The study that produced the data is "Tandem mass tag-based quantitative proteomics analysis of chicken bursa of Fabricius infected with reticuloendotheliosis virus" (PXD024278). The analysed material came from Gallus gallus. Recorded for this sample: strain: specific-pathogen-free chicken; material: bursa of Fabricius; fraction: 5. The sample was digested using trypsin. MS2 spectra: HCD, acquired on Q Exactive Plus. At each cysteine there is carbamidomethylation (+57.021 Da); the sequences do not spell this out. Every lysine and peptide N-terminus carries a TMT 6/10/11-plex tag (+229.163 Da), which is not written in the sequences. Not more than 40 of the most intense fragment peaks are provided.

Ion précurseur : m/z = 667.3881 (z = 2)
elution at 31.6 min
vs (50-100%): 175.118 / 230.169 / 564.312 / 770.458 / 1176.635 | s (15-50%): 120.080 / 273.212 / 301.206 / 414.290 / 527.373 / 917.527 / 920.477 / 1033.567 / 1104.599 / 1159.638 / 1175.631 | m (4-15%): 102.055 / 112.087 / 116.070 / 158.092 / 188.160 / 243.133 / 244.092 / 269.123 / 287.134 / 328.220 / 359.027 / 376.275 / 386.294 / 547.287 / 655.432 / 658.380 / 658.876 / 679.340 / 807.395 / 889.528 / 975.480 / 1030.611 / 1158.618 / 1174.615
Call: ALLQDFLER - 0.99
Molecular formula: C58[13C]4H101N14[15N]O17
Calculated mass: 1332.7604 Da
Precursor mass error: +0.9 ppm
Bonds covered: 8 of 8
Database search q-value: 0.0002
Protein: Zinc finger C3HC-type containing 1 (ZC3HC1, A0A8V0XQU1)
Protein's organism: Gallus gallus
Neutral mass: 1332.762 Da
Ion assignments: immonium E (102.055); immonium R-NH3 (112.087); immonium F (120.080); y1-NH3 (158.092); y1 (175.118); whole tag (230.169); internal LE (243.133); internal QD (244.092); a1 (273.212); y2-NH3 (287.134); b1 (301.206); a2 (386.294); b2 (414.290); b3 (527.373); y4-NH3 (547.287); y4 (564.312); b4 (655.432); precursor-H2O^2 (658.380); precursor-NH3^2 (658.876); y5 (679.340); b5 (770.458); y6 (807.395); a6 (889.528); b6 (917.527); y7 (920.477); b7 (1030.611); y8 (1033.567)